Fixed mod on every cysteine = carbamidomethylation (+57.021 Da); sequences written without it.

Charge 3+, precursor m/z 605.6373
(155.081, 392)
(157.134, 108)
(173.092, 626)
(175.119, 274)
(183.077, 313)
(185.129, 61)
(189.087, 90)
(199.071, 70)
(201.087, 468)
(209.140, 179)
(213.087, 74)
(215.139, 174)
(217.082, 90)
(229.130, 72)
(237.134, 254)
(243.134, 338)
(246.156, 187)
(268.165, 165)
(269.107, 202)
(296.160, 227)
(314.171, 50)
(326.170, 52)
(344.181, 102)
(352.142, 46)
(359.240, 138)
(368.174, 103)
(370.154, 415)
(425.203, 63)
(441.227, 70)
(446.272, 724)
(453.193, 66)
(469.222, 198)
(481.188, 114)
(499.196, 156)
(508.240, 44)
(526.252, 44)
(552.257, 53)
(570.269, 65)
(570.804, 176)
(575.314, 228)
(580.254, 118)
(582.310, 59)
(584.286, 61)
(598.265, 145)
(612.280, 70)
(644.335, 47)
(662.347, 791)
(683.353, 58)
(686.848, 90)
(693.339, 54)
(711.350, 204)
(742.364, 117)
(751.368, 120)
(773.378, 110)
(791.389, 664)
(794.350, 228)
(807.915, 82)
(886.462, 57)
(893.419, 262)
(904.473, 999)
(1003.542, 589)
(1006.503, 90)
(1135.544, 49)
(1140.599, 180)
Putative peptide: EALETMHVLESESLAR
Probability: 99%
Lower-ranked matches: none close
Formula: C76H127N21O28S
Share of listed intensity explained: 86%
Bond coverage: 13 of 15
Taxon: Leishmania tarentolae
Measured neutral mass: 1813.890 Da
Order taken from the database: E1-A2, T5-M6
Identified fragments: y1 +R 175.119; y2 +A 246.156; y3 +L 359.240; y4 +S 446.272; y5 +E 575.314; y6 +S 662.347; y7 +E 791.389; y8 +L 904.473; y9 +V 1003.542; y10 +H 1140.599; y10^2 570.804; y12^2 +TM 686.848; y13^2 +E 751.368; y14^2 +L 807.915; b2 +EA 201.087; b3 +L 314.171; y2-NH3 229.130; y6-H2O 644.335; y7-H2O 773.378; y8-H2O 886.462; y13-H2O^2 742.364; b2-H2O 183.077; b3-H2O 296.160; b4-H2O 425.203; b5-H2O 526.252; b7-H2O 794.350; b8-H2O 893.419; b9-H2O 1006.503; b10-H2O 1135.544; a2 173.092; int. AL-CO 157.134; int. AL 185.129; int. ES-CO 189.087; int. ES-H2O 199.071; int. HV-CO 209.140; int. LE-CO 215.139; int. ES 217.082; int. HV 237.134; int. LE 243.134; int. MH 269.107; int. LET-H2O 326.170; int. LET 344.181; int. TMH-H2O 352.142; int. MHV 368.174; int. TMH 370.154; int. TMHV 469.222; int. ETMH 499.196

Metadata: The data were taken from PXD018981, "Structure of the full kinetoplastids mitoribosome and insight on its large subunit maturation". Species listed for the study: Leishmania tarentolae and Trypanosoma cruzi cruzi. For digestion, trypsin was used. The mass spectrometer was Q Exactive.